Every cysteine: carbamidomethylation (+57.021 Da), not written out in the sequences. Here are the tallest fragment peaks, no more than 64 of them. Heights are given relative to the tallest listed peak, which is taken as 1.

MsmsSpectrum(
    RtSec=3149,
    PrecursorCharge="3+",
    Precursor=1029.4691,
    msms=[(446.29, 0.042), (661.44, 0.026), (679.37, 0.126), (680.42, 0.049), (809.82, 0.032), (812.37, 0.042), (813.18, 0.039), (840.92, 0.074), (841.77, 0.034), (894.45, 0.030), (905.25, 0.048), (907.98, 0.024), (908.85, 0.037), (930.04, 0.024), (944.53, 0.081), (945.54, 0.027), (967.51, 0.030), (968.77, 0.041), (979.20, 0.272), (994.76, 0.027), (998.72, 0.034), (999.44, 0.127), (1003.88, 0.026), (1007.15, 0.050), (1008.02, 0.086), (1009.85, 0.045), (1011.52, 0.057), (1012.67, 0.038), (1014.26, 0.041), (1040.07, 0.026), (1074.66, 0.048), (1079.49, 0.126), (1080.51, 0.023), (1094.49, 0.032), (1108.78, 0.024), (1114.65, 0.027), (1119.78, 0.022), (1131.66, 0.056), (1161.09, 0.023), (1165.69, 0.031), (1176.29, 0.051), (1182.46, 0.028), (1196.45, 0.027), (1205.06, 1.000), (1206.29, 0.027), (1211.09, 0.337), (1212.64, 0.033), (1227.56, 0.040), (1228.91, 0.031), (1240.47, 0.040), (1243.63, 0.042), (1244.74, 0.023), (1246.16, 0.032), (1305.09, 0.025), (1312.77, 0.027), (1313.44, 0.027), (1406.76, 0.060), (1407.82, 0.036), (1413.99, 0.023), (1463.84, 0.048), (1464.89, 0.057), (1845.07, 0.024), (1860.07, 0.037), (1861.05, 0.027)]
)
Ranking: {"GLP(ox)GPP(ox)GAP(ox)GPQGFQGPP(ox)GEPGEP(ox)GGSGPM(ox)GPR": "unlikely", "GLP(ox)GPP(ox)GAP(ox)GPQGFQGPP(ox)GEP(ox)GEP(ox)GGSGPMGPR": "unlikely", "GLP(ox)GPP(ox)GAP(ox)GPQGFQGPP(ox)GEPGEP(ox)GGSGP(ox)MGPR": "unlikely"}
The fragments leave the site open.
Marked peaks (top candidate): {"b8-18": 661.44, "b8": 679.37, "b8 M+1": 680.42, "y17^2": 812.37, "y18^2": 840.92, "y10": 944.53, "y10 M+1": 945.54, "b21^2": 979.20, "y21^2": 1007.15, "b12": 1074.66, "b13-17": 1114.65, "b13": 1131.66, "y13": 1227.56, "b15": 1406.76, "b15 M+1": 1407.82, "b16": 1463.84, "b20": 1860.07, "b20 M+1": 1861.05}

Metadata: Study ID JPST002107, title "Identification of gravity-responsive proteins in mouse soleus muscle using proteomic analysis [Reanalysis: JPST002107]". Source organism: Mus musculus. Experimental condition: strain: C57BL/6J; material: soleus muscle; treatment: hypergravity. The peptides result from digestion with trypsin. Spectra from LTQ Orbitrap Elite. Fragment masses are of low resolution, good to about 0.5 m/z.